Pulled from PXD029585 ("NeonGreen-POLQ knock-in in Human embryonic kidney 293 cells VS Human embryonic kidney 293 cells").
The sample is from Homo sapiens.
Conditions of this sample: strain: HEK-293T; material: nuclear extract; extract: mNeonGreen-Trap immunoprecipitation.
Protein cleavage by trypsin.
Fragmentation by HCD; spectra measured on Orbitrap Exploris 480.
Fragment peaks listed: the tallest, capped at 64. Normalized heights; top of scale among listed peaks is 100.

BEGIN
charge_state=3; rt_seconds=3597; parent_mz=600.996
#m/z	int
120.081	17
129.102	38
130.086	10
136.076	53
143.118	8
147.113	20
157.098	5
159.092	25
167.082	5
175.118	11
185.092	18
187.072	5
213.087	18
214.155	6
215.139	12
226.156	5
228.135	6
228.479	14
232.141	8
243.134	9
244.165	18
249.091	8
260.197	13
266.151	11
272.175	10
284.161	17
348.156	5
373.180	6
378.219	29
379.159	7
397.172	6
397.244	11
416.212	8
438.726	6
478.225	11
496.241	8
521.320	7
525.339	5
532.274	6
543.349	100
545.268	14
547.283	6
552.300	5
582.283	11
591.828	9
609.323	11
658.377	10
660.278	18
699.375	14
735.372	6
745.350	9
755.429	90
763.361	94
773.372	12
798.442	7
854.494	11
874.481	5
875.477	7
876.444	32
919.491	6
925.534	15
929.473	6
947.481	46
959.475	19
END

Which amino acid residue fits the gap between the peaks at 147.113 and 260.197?
Gap: 113.084 | Match: leucine or isoleucine (L/I) | Residue mass: 113.084

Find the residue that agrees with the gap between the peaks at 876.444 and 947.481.
The residue matching the gap of 71.037 is alanine (A), residue mass 71.037.

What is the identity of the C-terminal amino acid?
K = lysine.

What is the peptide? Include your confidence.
{"KSEAPSYIAVPDPSVLK": "almost certain, 99%"}

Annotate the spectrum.
543.349 y5; 763.361 b7; 755.429 y7; 136.076 imm. Y; 947.481 b9; 129.102 y1-H2O; 876.444 b8; 378.219 y7++; 147.113 y1; 185.092 internal PS; 213.087 internal PD; 284.161 internal PSV; 925.534 y9; 260.197 y2; 215.139 y4-NH3++; 266.151 internal PSV-H2O; 609.323 internal PDPSVL; 397.244 internal PSVL; 582.283 b6-H2O; 854.494 y8; 272.175 y5++; 658.377 y6; 130.086 y1-NH3; 745.350 b7-H2O; 496.241 b5-NH3; 416.212 b4; 929.473 b9-H2O; 397.172 internal PDPS; 532.274 internal PSYIA; 373.180 b7-H2O++; 735.372 a7; 919.491 a9; 438.726 b8++; 167.082 internal PS-H2O; 348.156 internal PSY; 525.339 y5-H2O; 157.098 internal PS-CO

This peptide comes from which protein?
Sex comb on midleg-like protein 2 (SCML2, Q9UQR0), residues 605 to 621.

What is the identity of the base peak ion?
The ion y5 accounts for m/z 543.349: the last 5 residues (PSVLK), charge 1+.

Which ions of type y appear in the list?
y1, y2, y5, y6, y7, y8 and y9.

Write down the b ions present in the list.
b4, b7, b8 and b9.